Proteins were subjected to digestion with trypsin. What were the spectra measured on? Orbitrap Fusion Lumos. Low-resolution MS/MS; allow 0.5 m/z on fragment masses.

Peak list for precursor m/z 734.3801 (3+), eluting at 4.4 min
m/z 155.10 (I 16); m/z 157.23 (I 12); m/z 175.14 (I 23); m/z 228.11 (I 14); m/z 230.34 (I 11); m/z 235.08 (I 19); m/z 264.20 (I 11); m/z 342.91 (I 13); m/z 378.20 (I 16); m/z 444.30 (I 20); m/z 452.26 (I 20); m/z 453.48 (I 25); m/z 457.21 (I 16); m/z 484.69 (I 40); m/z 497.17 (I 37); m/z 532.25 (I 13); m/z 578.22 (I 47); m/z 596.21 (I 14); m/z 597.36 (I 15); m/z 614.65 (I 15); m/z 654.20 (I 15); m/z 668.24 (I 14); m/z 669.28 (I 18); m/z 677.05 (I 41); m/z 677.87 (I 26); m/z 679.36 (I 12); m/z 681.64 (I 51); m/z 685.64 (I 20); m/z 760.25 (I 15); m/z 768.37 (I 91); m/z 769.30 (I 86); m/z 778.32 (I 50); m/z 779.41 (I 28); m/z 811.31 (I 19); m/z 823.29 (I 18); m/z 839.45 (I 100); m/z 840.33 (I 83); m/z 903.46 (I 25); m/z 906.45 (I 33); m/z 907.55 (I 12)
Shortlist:
1) RPVSGVGDAPGTSNGATVSSTKR (0.90)
Formula: C89H153N31O34
Calculated monoisotopic mass: 2200.1196 Da
Mass error: -0.5 ppm
Backbone bonds with an ion: 8 of 22
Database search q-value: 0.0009
Marked peaks: 175.14 (y1), 497.17 (b5 or b11 2+), 578.22 (y5), 596.21 (b6), 677.05 (b15 2+), 681.64 (y14 2+), 768.37 (b8), 778.32 (y7), 779.41 (y7 iso1), 839.45 (b9), 906.45 (y9), 907.55 (y9 iso1)